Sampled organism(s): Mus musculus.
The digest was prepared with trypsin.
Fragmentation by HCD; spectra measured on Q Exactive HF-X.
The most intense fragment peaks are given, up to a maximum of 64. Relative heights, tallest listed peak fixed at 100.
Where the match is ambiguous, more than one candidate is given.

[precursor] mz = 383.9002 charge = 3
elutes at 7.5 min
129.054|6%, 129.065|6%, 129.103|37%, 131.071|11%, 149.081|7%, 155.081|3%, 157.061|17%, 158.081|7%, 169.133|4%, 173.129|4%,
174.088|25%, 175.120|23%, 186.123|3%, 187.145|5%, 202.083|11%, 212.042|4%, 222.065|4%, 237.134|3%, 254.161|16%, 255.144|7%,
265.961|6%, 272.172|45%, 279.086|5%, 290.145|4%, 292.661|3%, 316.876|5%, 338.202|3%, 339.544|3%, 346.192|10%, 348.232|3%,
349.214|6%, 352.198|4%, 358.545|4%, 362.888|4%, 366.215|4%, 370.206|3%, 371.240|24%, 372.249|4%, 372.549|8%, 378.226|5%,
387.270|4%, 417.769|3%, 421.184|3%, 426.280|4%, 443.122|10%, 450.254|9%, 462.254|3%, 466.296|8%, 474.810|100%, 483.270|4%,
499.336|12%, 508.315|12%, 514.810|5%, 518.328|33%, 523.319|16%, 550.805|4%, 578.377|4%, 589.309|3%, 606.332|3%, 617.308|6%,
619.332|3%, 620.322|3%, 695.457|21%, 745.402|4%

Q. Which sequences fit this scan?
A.
1. NSPRPVKVPR	almost certain, 99%

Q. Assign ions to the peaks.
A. 175.12: y1 | 272.17: y2 | 371.24: y3 | 186.12: y3²⁺ | 499.34: y4 | 695.46: y6 | 348.23: y6²⁺ | 426.28: y7²⁺ | 474.81: y8²⁺ | 316.88: y8³⁺ | 518.33: y9²⁺ | 202.08: b2 | 254.16: y2-H2O | 255.14: y2-NH3 | 417.77: y7-NH3²⁺ | 466.30: y8-NH3²⁺ | 174.09: a2 | 378.23: prec-NH3³⁺ | 578.38: internal PRPVK